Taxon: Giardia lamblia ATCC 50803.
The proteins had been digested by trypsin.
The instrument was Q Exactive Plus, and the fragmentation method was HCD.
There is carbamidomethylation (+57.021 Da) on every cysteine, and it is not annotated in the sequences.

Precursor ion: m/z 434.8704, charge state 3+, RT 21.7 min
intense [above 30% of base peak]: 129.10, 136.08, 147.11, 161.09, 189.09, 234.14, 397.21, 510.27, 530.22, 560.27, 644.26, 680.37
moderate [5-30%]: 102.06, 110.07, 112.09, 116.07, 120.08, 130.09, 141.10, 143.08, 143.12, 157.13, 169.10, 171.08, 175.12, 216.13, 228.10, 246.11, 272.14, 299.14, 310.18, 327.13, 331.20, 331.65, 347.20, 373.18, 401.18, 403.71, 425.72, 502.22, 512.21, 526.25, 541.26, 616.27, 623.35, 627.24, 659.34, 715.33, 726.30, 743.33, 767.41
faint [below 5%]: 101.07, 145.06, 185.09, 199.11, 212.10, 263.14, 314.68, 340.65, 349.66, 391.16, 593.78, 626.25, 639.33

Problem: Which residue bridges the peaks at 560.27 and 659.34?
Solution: The distance between the peaks is 99.07, which fits the residue mass of valine (V), 99.07.

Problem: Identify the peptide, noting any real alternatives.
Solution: RDEENVYYSK
ID confidence: 99%

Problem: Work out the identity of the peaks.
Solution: 147.11: y1; 234.14: y2; 397.21: y3; 199.11: y3^2+; 560.27: y4; 659.34: y5; 272.14: b2; 401.18: b3; 530.22: b4; 644.26: b5; 743.33: b6; 129.10: y1-18; 130.09: y1-17; 216.13: y2-18; 512.21: b4-18; 626.25: b5-18; 627.24: b5-17; 726.30: b6-17; 373.18: a3; 502.22: a4; 616.27: a5; 263.14: int(VY); 299.14: int(YY-28); 327.13: int(YY); 102.06: E immonium; 112.09: R-17 immonium; 136.08: Y immonium

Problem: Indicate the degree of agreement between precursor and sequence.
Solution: The m/z calculates to 434.8702, so the error is +0.4 ppm.